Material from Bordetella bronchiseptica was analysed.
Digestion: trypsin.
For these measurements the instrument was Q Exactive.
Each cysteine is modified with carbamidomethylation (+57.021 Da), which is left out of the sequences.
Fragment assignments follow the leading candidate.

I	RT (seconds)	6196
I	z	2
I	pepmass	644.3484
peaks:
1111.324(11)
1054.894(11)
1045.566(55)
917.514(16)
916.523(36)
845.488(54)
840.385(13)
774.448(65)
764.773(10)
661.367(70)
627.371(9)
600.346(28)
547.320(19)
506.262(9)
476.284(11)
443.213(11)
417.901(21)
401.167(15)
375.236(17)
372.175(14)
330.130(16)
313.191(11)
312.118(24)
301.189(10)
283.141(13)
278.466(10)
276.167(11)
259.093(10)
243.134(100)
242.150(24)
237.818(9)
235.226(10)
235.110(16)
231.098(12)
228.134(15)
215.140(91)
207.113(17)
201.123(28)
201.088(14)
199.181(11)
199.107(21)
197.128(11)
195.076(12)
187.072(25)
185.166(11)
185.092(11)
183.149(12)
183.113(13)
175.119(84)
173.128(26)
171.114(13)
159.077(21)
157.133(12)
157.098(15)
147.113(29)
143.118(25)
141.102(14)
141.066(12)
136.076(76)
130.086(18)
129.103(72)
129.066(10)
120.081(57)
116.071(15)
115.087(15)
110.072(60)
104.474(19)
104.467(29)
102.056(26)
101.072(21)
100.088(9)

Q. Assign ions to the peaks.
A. 102.056 imm. E; 175.119 y_1; 215.140 a_2; 243.134 b_2; 312.118 internal EEA-H2O; 330.130 internal EEA; 372.175 b_3; 375.236 y_3; 401.167 internal EEAA; 443.213 b_4; 476.284 y_4; 547.320 y_5; 661.367 y_6; 774.448 y_7; 845.488 y_8; 916.523 y_9; 1045.566 y_10

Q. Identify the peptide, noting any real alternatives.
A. {"LEEAALNATTVR": 0.99}